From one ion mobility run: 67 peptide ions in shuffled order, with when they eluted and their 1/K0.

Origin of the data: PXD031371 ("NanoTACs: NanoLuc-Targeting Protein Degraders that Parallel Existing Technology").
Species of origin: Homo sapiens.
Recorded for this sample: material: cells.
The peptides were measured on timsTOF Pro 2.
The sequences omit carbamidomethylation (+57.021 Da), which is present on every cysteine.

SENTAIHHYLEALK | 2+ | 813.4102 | 63.1 min | 1.065
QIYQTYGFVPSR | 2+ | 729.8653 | 72.9 min | 0.982
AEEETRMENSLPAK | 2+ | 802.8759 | 42.7 min | 1.017
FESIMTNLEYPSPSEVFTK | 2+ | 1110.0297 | 101.9 min | 1.225
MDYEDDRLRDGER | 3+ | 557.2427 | 40.9 min | 0.794
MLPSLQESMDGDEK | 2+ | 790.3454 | 70.2 min | 1.011
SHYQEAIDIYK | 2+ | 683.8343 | 52.5 min | 0.964
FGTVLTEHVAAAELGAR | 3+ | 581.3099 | 77.3 min | 0.872
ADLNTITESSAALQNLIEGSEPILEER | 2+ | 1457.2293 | 113.1 min | 1.400
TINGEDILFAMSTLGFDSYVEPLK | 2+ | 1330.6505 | 118.4 min | 1.340
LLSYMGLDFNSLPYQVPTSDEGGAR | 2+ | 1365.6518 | 107.3 min | 1.336
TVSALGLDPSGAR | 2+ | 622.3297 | 60.6 min | 0.906
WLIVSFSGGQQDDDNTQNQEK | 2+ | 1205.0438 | 90.3 min | 1.224
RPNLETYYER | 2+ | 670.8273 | 46.8 min | 0.953
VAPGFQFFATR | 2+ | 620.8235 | 87.7 min | 0.901
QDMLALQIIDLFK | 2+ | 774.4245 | 116.2 min | 1.034
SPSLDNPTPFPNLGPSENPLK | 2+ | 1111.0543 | 94.4 min | 1.234
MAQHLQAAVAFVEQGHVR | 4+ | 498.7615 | 72.9 min | 0.850
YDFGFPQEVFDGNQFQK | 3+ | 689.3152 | 79.4 min | 0.856
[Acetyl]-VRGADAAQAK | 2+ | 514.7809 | 35.5 min | 0.818
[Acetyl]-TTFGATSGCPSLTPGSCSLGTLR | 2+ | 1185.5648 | 113.8 min | 1.252
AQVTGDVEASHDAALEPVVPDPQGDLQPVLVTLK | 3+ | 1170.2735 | 100.5 min | 1.236
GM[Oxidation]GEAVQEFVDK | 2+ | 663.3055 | 56.0 min | 0.924
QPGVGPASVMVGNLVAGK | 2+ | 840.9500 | 89.4 min | 1.061
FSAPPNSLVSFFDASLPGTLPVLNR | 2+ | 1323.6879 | 115.6 min | 1.342
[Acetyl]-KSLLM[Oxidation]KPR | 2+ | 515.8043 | 44.9 min | 0.857
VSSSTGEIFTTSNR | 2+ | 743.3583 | 51.2 min | 0.963
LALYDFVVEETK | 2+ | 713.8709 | 100.1 min | 0.980
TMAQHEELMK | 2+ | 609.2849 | 33.8 min | 0.911
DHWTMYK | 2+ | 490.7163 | 42.6 min | 0.815
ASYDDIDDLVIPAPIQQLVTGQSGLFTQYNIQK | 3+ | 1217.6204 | 118.3 min | 1.139
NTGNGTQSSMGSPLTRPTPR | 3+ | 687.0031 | 43.8 min | 0.890
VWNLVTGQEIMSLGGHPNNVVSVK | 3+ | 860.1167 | 97.4 min | 1.097
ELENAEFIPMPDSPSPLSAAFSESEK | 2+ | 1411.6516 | 106.5 min | 1.358
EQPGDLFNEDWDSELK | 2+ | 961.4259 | 97.2 min | 1.122
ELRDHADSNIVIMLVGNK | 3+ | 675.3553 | 83.4 min | 0.853
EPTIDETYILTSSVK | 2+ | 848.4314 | 88.1 min | 1.099
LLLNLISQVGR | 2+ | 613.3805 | 96.5 min | 0.908
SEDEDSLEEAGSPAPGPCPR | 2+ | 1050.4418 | 57.5 min | 1.115
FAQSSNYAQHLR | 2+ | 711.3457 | 40.6 min | 1.017
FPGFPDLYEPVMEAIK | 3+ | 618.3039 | 101.9 min | 0.786
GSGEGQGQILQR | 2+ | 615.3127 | 37.1 min | 0.893
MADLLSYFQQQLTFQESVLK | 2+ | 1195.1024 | 115.9 min | 1.259
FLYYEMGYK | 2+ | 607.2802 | 77.2 min | 0.888
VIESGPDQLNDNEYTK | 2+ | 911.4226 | 57.3 min | 1.065
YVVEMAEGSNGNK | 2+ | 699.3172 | 46.9 min | 0.936
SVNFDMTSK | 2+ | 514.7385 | 49.2 min | 0.803
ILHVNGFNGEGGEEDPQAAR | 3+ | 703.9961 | 58.3 min | 0.877
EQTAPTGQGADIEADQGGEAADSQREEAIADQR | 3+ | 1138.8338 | 60.3 min | 1.028
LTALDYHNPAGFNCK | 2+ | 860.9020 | 64.0 min | 1.075
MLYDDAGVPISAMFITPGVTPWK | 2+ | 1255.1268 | 112.2 min | 1.307
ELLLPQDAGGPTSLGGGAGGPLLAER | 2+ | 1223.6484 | 97.5 min | 1.273
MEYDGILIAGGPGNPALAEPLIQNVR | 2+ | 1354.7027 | 106.0 min | 1.352
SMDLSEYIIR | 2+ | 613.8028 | 89.7 min | 0.922
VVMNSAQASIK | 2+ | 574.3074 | 41.8 min | 0.875
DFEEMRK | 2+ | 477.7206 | 32.9 min | 0.796
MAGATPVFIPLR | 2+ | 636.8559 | 86.9 min | 0.910
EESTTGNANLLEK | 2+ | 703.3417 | 44.8 min | 0.961
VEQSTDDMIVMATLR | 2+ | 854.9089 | 89.0 min | 1.131
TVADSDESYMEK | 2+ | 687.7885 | 44.4 min | 0.935
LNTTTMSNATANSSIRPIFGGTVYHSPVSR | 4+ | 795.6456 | 80.8 min | 1.000
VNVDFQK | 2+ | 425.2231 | 49.8 min | 0.747
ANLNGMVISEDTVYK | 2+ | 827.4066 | 78.0 min | 1.049
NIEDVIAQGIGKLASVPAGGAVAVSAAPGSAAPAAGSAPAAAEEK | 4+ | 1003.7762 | 109.3 min | 1.252
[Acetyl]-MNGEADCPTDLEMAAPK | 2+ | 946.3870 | 85.7 min | 1.121
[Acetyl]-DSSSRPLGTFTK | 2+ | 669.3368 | 42.0 min | 0.945
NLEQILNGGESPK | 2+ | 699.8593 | 71.9 min | 0.966